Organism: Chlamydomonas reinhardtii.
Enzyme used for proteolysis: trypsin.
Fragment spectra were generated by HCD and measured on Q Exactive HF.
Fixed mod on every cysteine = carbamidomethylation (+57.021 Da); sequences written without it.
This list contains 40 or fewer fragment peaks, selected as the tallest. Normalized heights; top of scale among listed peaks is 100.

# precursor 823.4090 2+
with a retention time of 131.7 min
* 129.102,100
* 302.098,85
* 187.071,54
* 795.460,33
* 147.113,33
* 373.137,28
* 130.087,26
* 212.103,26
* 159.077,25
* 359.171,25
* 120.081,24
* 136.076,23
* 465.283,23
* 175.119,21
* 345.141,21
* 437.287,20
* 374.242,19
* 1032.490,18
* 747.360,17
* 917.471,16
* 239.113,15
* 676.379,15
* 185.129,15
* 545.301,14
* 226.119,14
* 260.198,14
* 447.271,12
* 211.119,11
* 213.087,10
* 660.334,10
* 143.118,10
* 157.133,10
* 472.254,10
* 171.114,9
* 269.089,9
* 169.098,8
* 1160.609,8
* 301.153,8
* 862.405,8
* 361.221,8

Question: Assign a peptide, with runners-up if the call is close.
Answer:
1. GEDALKDGISDGNGGLK | 0.99

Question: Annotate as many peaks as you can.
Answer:
m/z 147.113: y1
m/z 260.198: y2
m/z 374.242: y4
m/z 545.301: y6
m/z 660.334: y7
m/z 747.360: y8
m/z 917.471: y10
m/z 1032.490: y11
m/z 1160.609: y12
m/z 187.071: b2
m/z 302.098: b3
m/z 373.137: b4
m/z 129.102: y1-H2O
m/z 130.087: y1-NH3
m/z 159.077: a2
m/z 345.141: a4
m/z 143.118: int. GI-CO
m/z 157.133: int. AL-CO
m/z 171.114: int. GI
m/z 185.129: int. AL
m/z 301.153: int. KDG

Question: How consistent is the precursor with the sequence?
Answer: The expected m/z is 823.4050, making the error +4.8 ppm.

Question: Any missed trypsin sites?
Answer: Count: 1. Location: after K6.

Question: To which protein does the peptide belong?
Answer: Uncharacterized protein (CHLRE_12g511050v5, A8IKR9), residues 70 to 86; it is shared, with other genes numbering 1.